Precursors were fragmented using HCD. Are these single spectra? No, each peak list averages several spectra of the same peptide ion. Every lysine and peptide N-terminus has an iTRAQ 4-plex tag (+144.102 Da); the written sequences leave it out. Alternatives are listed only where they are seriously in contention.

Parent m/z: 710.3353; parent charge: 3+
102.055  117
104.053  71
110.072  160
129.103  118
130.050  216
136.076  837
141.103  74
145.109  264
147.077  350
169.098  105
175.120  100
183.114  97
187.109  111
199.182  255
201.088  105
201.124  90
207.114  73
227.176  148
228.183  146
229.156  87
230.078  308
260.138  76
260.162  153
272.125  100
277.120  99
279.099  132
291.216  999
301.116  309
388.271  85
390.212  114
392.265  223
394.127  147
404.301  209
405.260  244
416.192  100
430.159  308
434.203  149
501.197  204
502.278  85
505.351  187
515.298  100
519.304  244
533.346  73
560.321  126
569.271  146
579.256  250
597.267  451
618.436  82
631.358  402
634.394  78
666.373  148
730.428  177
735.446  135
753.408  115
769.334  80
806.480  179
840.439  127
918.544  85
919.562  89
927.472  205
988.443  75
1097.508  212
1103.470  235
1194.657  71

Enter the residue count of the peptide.
The peptide has 16 residues.

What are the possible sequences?
DSSYLYDDVSSSFNNK
Estimated probability: 99%

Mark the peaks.
y1 at 291.216 | immonium Y at 136.076 | b4 at 597.267 | cleaved tag at 145.109 | b4-H2O at 579.256 | y3 at 519.304 | y2 at 405.260 | b8 at 1103.470 | y7 at 927.472 | b3 at 434.203 | y4 at 666.373 | internal YDD at 394.127 | a4 at 569.271 | y6 at 840.439 | y5 at 753.408 | b3-H2O at 416.192 | y3-NH3 at 502.278 | b1 at 260.138 | b7 at 988.443

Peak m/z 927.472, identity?
Assignment for m/z 927.472: y7, i.e. the last 7 residues (SSSFNNK), charge 1+.